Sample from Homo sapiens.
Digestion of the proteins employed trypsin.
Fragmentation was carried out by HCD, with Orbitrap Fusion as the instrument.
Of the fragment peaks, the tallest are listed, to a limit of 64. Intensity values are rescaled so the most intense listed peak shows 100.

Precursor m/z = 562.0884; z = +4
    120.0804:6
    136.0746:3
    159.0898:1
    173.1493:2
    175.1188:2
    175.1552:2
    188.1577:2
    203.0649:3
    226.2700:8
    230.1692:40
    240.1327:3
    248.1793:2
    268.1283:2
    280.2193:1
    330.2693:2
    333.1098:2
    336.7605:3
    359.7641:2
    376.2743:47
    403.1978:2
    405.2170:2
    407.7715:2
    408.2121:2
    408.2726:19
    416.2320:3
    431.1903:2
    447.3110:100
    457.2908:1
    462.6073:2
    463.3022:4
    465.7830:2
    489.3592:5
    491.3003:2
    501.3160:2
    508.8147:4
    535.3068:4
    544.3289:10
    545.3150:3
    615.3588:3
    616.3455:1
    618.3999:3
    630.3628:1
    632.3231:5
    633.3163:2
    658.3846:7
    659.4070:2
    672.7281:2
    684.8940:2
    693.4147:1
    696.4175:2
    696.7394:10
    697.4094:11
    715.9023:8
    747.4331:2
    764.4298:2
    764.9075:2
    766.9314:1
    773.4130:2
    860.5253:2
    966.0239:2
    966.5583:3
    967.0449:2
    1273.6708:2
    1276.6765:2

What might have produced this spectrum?
[+229.1629]-K[+229.1629]LN[+0.9840]DALDRLEELK[+229.1629]
P(correct): 0.98

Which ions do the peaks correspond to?
cleaved tag: 230.1692
y1: 376.2743
b3^2: 408.2726
b8^3: 462.6073
b4^2: 465.7830
y2: 489.3592
y6^2: 508.8147
b7^2: 615.3588
y3: 618.3999
y9^2: 658.3846
b8-17^2: 684.8940
b8^2: 693.4147
y10^2: 715.9023
y4: 747.4331
y11-17^2: 764.9075
y11^2: 773.4130
y5: 860.5253